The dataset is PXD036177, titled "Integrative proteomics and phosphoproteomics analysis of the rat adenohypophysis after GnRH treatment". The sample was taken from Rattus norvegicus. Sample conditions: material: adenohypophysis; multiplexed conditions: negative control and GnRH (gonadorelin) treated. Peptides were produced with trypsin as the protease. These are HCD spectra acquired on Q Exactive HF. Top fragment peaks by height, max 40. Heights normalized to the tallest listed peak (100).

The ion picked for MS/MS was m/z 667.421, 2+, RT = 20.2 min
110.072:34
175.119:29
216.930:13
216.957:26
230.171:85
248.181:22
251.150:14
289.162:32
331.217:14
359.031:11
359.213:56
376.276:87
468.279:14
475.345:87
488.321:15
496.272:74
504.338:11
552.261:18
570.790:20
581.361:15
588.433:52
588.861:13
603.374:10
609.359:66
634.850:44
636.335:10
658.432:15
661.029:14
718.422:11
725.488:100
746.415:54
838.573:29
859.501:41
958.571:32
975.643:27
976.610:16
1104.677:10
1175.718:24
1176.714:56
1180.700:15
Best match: [+229.1629]-EHLHIVK[+229.1629] [99%]
Explained intensity: 67%
Cleavages seen: 6 of 6
Protein match: Protein ERGIC-53 (Lman1, Q62902)
Protein positions: 448-454
Protein's organism: Rattus norvegicus
Order not fixed by the main ion series: none
Peak assignments:
immonium H: 110.072
intact tag: 230.171
int HL: 251.150
a1: 331.217
b1: 359.213
y1: 376.276
a2: 468.279
y2: 475.345
y6 2+: 488.321
b2: 496.272
a3: 581.361
y3: 588.433
b3: 609.359
a4: 718.422
y4: 725.488
b4: 746.415
y5: 838.573
b5: 859.501
b6: 958.571